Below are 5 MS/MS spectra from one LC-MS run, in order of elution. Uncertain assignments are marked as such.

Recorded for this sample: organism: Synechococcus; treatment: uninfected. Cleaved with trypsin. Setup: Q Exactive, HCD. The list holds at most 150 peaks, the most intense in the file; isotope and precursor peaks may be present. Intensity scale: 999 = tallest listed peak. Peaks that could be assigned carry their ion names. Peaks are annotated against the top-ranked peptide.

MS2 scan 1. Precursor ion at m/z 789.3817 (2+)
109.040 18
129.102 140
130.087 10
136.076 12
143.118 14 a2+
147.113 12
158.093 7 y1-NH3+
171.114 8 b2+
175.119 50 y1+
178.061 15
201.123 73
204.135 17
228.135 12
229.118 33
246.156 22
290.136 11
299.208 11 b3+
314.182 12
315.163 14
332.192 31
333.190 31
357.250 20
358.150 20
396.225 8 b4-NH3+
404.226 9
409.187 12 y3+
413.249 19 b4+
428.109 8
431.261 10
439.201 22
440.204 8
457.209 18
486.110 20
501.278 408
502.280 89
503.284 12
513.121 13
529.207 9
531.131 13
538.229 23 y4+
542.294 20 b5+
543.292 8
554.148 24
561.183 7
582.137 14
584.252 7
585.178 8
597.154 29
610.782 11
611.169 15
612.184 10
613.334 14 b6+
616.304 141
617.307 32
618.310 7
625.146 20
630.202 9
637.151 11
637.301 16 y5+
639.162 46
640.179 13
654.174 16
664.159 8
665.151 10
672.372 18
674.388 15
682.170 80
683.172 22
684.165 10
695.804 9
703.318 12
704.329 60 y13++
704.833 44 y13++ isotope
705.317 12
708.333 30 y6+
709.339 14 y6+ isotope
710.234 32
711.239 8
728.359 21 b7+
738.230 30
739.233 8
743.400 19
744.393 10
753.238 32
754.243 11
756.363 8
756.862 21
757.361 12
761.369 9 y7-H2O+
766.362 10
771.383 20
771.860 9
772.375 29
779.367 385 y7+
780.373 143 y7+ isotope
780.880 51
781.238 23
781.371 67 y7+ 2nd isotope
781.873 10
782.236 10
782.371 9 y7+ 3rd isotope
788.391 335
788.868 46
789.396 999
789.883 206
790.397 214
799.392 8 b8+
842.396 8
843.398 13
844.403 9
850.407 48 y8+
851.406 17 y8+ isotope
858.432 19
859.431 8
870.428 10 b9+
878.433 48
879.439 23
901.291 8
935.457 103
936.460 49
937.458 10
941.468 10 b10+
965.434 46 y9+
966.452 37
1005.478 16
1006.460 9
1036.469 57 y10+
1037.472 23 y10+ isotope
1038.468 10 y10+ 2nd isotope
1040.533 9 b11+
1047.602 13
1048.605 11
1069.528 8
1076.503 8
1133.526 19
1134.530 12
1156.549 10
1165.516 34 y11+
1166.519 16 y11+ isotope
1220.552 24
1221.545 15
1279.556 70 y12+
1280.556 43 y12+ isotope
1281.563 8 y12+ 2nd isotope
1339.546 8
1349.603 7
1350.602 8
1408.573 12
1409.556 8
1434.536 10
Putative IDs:
- GLKNEADAAAVEAM[Dioxidation]R (90%)
Calculated mass: 1576.7515 Da
Intensity explained: 24%
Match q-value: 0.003
Precursor neutral mass: 1576.749 Da

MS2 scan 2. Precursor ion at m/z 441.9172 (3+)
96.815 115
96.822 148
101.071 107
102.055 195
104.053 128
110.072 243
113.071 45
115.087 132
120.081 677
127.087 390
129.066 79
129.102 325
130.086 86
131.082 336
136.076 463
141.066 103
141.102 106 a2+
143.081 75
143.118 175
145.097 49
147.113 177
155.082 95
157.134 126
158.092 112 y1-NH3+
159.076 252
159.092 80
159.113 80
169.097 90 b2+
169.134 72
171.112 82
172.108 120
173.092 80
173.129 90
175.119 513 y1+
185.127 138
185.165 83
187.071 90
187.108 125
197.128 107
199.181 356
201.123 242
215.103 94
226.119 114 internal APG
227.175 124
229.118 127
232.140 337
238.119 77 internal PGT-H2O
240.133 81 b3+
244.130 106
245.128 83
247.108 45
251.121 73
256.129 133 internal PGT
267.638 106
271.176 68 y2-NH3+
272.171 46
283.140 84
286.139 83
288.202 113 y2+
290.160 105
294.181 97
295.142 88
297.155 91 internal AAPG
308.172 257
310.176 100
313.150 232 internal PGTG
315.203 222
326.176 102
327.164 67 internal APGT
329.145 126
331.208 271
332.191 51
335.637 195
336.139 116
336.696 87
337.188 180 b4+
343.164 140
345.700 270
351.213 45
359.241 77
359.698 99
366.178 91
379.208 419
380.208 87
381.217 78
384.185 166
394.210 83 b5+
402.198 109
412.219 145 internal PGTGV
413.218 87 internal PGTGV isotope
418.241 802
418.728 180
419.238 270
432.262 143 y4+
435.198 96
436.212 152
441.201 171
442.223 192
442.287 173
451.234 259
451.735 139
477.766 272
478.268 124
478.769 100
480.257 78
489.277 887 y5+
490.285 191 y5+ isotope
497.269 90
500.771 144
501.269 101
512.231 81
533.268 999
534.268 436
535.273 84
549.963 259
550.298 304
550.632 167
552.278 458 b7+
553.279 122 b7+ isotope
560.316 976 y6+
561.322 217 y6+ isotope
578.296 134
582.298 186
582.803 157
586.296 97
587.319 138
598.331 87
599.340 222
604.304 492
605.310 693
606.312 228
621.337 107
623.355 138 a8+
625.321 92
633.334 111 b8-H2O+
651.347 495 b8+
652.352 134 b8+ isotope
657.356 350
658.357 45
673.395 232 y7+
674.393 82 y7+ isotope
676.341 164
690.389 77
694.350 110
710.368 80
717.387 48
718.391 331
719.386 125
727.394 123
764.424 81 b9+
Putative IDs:
- PAAPGTGVIAGGSIR (99%)
Calculated mass: 1322.7306 Da
Intensity explained: 24%
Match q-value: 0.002
Precursor neutral mass: 1322.730 Da

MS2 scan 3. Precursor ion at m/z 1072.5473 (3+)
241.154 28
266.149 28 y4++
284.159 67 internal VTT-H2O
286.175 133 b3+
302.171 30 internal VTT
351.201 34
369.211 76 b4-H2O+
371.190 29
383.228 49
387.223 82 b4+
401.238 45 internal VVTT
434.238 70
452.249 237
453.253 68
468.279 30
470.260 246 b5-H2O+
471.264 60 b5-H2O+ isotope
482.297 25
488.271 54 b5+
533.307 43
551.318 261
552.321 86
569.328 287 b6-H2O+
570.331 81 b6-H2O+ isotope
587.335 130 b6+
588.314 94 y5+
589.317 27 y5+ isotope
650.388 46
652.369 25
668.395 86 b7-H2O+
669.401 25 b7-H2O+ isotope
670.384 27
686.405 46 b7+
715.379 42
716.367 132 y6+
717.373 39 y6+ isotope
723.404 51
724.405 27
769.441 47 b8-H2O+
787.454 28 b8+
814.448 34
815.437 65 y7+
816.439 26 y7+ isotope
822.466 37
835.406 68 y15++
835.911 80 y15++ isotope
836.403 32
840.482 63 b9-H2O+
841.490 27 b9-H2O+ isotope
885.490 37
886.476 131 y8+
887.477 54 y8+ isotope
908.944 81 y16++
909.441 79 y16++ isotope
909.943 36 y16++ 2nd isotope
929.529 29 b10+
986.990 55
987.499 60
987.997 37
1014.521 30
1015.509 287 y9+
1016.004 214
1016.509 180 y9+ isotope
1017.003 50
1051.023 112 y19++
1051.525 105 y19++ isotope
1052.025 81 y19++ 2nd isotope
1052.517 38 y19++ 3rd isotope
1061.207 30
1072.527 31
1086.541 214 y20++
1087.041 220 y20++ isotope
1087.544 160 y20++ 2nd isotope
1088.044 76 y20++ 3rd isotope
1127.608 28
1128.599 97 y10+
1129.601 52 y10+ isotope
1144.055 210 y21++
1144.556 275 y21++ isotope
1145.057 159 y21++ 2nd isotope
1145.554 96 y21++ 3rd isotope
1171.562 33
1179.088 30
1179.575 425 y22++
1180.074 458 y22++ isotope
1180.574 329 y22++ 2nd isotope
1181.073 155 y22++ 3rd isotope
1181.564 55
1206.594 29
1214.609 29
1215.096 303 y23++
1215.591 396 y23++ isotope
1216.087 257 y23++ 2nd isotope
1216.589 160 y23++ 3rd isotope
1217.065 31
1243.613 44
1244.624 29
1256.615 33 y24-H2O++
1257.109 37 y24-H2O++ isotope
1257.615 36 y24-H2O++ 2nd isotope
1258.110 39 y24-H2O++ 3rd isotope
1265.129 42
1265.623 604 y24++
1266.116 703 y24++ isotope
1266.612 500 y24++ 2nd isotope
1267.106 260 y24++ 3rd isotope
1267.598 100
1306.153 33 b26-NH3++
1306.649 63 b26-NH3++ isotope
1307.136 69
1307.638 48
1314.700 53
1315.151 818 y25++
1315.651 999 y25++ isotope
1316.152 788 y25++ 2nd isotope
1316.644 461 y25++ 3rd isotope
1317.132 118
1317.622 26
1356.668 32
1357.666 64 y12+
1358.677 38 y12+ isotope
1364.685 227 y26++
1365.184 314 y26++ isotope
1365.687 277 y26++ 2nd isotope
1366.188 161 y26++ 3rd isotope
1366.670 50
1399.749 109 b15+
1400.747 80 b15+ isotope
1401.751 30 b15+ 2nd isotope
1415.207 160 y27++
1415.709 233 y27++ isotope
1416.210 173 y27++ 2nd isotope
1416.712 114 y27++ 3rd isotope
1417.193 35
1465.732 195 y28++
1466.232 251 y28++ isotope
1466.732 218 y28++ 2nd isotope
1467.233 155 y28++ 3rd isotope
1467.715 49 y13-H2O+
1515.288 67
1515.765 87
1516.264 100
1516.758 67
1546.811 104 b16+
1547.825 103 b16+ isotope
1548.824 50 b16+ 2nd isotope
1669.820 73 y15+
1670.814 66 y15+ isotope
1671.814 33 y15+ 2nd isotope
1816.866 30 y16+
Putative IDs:
- SVVTTVVTAADAAGRFPSQNDLEAVQGNIQ[Deamidated]R (80%)
- SVVTTVVTAADAAGRFPSQNDLEAVQGN[Deamidated]IQR (20%)
The site of the modification is ambiguous.
Precursor neutral mass: 3214.620 Da

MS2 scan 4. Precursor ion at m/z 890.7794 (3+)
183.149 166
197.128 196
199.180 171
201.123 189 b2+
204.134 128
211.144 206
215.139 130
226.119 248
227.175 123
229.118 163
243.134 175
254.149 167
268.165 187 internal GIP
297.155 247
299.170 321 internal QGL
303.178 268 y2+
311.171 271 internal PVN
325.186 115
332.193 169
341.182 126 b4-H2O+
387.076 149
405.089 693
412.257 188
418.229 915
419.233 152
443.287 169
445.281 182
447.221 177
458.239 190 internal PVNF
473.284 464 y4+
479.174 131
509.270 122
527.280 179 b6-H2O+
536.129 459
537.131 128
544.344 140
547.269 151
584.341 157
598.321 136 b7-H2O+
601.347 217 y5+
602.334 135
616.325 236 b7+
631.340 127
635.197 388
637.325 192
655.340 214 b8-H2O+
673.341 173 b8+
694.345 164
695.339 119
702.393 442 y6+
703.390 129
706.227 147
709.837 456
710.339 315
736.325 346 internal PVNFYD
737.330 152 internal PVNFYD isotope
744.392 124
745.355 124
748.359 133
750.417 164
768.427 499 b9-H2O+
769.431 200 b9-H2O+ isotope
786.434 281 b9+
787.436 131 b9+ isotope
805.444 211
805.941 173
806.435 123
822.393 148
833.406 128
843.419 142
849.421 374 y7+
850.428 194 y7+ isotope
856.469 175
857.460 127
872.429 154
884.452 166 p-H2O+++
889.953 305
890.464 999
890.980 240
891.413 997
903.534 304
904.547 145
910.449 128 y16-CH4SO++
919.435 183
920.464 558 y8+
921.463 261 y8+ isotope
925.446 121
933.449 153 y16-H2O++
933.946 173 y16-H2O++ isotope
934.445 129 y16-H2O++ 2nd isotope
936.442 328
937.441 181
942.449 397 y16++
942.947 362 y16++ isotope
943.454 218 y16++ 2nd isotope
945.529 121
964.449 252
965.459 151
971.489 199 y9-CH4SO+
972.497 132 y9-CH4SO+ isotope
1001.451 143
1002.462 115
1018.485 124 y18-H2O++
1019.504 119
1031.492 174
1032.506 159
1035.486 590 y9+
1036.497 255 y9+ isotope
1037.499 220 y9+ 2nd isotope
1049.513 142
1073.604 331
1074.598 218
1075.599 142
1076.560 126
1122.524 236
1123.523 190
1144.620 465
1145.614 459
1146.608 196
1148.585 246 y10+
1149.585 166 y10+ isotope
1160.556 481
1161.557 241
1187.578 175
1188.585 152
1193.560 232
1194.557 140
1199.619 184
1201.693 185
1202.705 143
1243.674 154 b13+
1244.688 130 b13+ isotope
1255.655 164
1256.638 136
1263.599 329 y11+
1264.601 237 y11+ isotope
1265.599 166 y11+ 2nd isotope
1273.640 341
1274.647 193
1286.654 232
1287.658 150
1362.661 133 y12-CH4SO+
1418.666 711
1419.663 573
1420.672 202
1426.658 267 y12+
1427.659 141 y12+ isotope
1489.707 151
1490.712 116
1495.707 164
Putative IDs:
- SLGTSVAGIPVNFYDLDAM[Oxidation]TQGLQR at M+1 (99%)
Calculated mass: 2668.3167 Da
Intensity explained: 34%
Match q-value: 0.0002
Precursor neutral mass: 2669.316 Da (M+1 peak)

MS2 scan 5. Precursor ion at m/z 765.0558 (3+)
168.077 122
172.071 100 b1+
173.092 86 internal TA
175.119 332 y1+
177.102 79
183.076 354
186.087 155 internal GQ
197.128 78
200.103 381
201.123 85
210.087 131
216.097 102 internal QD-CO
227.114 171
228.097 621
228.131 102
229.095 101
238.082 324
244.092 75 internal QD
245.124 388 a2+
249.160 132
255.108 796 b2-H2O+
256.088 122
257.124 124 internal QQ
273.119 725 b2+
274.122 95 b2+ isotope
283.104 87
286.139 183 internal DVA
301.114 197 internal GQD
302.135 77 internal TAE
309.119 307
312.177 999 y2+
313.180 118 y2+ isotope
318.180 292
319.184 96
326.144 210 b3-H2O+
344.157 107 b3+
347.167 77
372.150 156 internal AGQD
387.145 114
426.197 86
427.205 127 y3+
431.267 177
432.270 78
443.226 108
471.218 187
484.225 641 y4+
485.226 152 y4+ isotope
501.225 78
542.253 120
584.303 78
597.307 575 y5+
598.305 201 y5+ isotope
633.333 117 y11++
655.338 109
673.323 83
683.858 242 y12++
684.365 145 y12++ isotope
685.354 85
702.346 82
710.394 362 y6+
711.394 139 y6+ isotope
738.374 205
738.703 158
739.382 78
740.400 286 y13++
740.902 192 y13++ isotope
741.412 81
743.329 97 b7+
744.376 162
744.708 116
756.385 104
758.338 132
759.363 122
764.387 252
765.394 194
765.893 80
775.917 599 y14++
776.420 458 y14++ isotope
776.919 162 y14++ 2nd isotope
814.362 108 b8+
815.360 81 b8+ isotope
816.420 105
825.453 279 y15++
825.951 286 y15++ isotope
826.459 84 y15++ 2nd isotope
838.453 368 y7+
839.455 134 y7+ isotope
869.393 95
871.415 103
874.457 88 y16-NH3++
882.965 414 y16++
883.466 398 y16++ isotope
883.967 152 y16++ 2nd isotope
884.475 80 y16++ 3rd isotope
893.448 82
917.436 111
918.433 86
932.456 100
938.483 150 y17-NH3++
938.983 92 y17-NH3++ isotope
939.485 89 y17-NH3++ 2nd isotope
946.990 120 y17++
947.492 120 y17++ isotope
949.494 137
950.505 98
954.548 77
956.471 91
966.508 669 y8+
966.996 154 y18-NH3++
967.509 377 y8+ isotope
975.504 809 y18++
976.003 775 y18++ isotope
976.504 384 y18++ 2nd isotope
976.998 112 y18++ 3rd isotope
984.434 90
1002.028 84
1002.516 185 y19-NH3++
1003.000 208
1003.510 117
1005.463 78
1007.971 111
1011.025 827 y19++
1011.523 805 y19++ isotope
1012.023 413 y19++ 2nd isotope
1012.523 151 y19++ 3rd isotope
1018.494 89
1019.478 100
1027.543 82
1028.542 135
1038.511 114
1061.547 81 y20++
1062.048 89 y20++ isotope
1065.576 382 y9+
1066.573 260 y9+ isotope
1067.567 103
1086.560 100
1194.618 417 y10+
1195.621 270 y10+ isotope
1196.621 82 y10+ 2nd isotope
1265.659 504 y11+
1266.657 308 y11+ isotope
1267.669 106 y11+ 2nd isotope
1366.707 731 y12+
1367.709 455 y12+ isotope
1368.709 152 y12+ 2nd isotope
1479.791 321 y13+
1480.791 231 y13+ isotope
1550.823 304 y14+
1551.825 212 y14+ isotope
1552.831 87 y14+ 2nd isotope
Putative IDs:
- [Carbamidomethyl]-NTAGQDVALTAEVQQLLGDHR (85%)
Calculated mass: 2292.1458 Da
Intensity explained: 72%
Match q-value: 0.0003
Precursor neutral mass: 2292.146 Da